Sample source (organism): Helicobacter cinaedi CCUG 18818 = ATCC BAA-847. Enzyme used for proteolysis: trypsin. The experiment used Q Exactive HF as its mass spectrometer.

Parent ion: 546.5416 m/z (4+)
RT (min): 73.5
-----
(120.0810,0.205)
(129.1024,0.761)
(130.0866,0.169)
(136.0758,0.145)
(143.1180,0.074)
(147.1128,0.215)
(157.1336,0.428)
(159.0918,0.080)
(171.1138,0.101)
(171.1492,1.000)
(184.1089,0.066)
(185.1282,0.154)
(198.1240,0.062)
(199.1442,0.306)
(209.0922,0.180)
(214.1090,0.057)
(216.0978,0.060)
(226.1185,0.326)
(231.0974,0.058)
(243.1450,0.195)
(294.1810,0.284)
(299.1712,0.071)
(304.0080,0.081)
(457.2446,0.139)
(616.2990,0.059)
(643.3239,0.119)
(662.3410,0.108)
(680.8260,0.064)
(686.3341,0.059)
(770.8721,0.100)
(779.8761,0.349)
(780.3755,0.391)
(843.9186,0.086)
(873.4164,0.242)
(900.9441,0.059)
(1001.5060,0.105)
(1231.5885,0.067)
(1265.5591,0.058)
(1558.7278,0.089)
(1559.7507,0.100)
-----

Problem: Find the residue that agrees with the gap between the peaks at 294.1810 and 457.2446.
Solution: Gap: 163.0636 | Match: tyrosine (Y) | Residue mass: 163.0633

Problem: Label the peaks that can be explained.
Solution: 147.11 [y1 +K], 294.18 [y2 +F], 457.24 [y3 +Y], 643.32 [y4 +W], 873.42 [y6 +TE], 1001.51 [y7 +K], 1231.59 [y9 +TE], 616.30 [y9²⁺], 680.83 [y10²⁺ +E], 1558.73 [y12 +PT], 779.88 [y12²⁺], 843.92 [y13²⁺ +K], 900.94 [y14²⁺ +N], 662.34 [y16³⁺ +AL], 199.14 [b2 +VV], 129.10 [y1-H2O], 130.09 [y1-NH3], 770.87 [y12-H2O²⁺], 171.15 [a2], 143.12 [internal VA-CO], 157.13 [internal AL-CO], 171.11 [internal VA], 185.13 [internal AL], 231.10 [internal TE], 243.15 [internal NK], 299.17 [internal ALN], 686.33 [internal PTETEK], 120.08 [imm(F)], 136.08 [imm(Y)], 159.09 [imm(W)], 780.38 [y12²⁺ isotope]

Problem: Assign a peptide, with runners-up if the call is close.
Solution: VVALNKPTETEKTEWYFK
Confidence: 99%
Other contenders: none found